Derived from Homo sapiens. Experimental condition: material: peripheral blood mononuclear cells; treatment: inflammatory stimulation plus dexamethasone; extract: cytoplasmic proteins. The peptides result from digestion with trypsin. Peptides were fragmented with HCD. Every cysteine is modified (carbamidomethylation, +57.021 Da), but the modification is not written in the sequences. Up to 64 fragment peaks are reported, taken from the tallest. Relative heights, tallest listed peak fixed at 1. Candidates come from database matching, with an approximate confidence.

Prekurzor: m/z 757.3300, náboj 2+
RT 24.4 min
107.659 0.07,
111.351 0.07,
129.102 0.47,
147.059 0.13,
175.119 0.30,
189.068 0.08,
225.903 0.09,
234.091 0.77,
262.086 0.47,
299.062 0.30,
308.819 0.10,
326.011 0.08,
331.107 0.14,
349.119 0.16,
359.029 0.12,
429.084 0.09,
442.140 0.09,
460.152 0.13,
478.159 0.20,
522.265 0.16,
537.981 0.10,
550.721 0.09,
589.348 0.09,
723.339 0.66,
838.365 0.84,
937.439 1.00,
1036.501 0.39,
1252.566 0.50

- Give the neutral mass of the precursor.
  Neutral mass: 1512.645 Da; formula: (m/z − 1.00728) × 2.

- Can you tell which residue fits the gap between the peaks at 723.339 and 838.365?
  The interval measures 115.026 and matches aspartate (D), residue mass 115.027.

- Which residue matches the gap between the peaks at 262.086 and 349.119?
  The interval measures 87.033 and matches serine (S), residue mass 87.032.

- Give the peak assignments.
  147.059 [a1]; 175.119 [y1]; 234.091 [a2]; 262.086 [b2]; 331.107 [b3-H2O]; 349.119 [b3]; 460.152 [b4-H2O]; 478.159 [b4]; 522.265 [y4]; 723.339 [y6]; 838.365 [y7]; 937.439 [y8]; 1036.501 [y9]; 1252.566 [y11]

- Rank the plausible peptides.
  [Carbamyl]-MSSEVVDSNPYSR
Conf.: firm, 99%

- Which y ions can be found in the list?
  y1, y4, y6, y7, y8, y9 and y11.